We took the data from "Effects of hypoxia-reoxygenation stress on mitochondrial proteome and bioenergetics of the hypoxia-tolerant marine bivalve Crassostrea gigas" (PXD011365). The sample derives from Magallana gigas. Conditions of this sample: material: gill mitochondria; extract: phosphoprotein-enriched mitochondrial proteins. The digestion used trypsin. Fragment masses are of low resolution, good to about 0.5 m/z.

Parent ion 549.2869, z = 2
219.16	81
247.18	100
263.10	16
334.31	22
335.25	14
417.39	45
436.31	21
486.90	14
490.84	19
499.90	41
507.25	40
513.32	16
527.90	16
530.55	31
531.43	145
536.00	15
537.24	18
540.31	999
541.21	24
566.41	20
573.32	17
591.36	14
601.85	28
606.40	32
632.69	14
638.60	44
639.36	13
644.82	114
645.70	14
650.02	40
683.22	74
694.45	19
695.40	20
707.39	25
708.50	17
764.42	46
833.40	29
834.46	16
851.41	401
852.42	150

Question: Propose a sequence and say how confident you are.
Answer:
* VFSGTVATGMK: 99%

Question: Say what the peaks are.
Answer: 219.16 (a2) | 247.18 (b2) | 334.31 (b3) | 436.31 (y4) | 499.90 (y10 2+) | 507.25 (y5) | 540.31 (precursor-H2O 2+) | 591.36 (b6) | 606.40 (y6) | 707.39 (y7) | 764.42 (y8) | 833.40 (y9-H2O) | 851.41 (y9) | 852.42 (y9 iso1)

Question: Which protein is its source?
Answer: Uncharacterized protein (CGI_10017178, K1QFW9), residues 409 to 419 (other genes whose proteins hold it: 2).